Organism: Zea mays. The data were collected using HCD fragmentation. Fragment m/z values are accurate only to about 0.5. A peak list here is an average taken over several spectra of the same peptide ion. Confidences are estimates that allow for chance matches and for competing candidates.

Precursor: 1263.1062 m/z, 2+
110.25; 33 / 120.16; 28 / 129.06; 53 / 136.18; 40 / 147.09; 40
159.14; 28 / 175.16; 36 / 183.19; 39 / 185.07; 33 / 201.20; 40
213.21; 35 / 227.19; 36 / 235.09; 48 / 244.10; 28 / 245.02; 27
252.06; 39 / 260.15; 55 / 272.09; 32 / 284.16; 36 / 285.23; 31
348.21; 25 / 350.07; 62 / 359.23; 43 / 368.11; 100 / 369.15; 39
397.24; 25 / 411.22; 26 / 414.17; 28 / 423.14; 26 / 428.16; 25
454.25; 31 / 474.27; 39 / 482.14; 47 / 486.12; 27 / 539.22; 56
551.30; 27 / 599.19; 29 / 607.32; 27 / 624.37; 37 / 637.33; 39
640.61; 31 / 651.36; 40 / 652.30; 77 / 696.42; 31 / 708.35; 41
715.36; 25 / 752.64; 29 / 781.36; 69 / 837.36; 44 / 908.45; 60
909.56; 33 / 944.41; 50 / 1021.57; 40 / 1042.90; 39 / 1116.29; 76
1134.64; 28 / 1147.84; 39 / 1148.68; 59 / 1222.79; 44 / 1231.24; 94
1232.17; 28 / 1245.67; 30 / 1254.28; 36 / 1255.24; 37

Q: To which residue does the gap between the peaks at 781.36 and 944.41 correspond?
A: A residue mass of 163.06, that of tyrosine (Y), matches the observed gap of 163.05.

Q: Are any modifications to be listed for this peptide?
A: Yes, the peptide is modified: oxidation on M11.

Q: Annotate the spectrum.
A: 147.09 is y1, 260.15 is y2, 359.23 is y3, 474.27 is y4, 637.33 is y5, 708.35 is y6, 837.36 is y7, 908.45 is y8, 1021.57 is y9, 1134.64 is y10, 368.11 is b3, 482.14 is b4, 539.22 is b5, 652.30 is b6, 781.36 is b7, 944.41 is b8, 129.06 is y1-H2O, 1245.67 is y11-NH3, 1254.28 is parent-H2O++, 136.18 is imm(Y), 909.56 is y8 M+1

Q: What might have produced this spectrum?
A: MVHNGIEYGDM(ox)QLIAEAYDVLK
How sure: 0.99

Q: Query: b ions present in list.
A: b3, b4, b5, b6, b7 and b8.